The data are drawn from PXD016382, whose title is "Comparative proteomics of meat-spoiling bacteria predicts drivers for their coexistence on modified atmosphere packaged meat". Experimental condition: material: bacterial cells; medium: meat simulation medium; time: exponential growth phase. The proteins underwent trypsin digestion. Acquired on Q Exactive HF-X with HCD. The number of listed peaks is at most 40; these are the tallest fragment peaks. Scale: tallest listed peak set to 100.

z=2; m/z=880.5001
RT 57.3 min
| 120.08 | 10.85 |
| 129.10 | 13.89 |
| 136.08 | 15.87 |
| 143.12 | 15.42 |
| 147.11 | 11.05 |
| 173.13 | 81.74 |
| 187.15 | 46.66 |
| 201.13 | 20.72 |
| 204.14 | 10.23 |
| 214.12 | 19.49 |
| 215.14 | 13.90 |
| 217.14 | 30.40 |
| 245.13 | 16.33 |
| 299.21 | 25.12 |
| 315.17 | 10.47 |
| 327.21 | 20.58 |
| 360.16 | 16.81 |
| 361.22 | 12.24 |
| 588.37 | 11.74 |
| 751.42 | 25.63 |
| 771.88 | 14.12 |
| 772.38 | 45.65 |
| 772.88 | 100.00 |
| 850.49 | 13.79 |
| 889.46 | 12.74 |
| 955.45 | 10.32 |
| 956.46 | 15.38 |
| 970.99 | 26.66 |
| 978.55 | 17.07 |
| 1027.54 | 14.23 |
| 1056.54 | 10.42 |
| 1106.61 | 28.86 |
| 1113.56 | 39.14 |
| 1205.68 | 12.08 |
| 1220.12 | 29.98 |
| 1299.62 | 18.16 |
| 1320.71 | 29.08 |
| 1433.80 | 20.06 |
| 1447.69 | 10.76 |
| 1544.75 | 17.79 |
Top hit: GVGIIDVQQVYGAVSVR, probability 99%
PTMs: none
Theoretical neutral mass: 1758.9628 Da
Share of listed intensity explained: 29%
Cleavages seen: 9 of 16
Protein match: HPr kinase/phosphorylase (hprK, A0AB35FYP4)
Organism: Leuconostoc gelidum
Precursor neutral mass: 1758.986 Da
Fragment annotation: 361.22 y3+, 751.42 y7+, 850.49 y8+, 978.55 y9+, 1106.61 y10+, 1205.68 y11+, 1320.71 y12+, 1433.80 y13+, 214.12 b3+, 327.21 b4+, 129.10 a2+, 299.21 a4+, 315.17 int(GAVS), 136.08 imm Y